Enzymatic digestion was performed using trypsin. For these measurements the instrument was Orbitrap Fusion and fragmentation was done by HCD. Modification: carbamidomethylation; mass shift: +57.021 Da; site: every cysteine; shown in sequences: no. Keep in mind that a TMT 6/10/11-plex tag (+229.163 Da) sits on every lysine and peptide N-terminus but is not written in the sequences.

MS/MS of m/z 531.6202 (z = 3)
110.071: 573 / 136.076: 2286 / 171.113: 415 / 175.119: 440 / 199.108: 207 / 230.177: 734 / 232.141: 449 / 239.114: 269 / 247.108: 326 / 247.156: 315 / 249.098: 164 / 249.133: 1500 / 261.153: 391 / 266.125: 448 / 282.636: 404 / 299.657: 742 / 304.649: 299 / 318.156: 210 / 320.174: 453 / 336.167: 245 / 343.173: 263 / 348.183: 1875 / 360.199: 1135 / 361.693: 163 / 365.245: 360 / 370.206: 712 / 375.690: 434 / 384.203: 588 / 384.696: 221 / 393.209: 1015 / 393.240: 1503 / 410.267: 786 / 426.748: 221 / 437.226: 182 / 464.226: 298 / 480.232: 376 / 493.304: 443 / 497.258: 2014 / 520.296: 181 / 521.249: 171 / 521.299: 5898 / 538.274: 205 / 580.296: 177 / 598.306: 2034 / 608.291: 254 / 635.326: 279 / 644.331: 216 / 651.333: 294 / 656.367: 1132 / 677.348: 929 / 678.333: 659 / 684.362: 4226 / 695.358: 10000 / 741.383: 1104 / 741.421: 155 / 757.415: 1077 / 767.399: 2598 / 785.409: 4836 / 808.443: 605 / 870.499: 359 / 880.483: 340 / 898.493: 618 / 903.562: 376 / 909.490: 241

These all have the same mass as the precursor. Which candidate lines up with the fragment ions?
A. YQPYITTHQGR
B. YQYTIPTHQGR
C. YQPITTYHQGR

The answer is B. Match counts for b and y ions: 9 for A, 14 for B and 7 for C.

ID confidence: confident
Peak identities: 110.07 -> imm. H, 136.08 -> imm. Y, 171.11 -> PT-CO internal, 175.12 -> y1, 199.11 -> PT internal, 232.14 -> y2, 239.11 -> TH internal, 249.13 -> y4²⁺, 266.13 -> HQ internal, 299.66 -> y5²⁺, 318.16 -> PTH-H2O internal, 336.17 -> PTH internal, 343.17 -> y3-NH3, 348.18 -> y6²⁺, 360.20 -> y3, 464.23 -> PTHQ internal, 480.23 -> y4-NH3, 497.26 -> y4, 521.25 -> PTHQG internal, 580.30 -> y5-H2O, 598.31 -> y5, 656.37 -> a3, 677.35 -> y6-H2O, 678.33 -> y6-NH3, 684.36 -> b3, 695.36 -> y6, 767.40 -> b4-H2O, 785.41 -> b4, 808.44 -> y7, 870.50 -> a5, 880.48 -> b5-H2O, 898.49 -> b5, 909.49 -> y8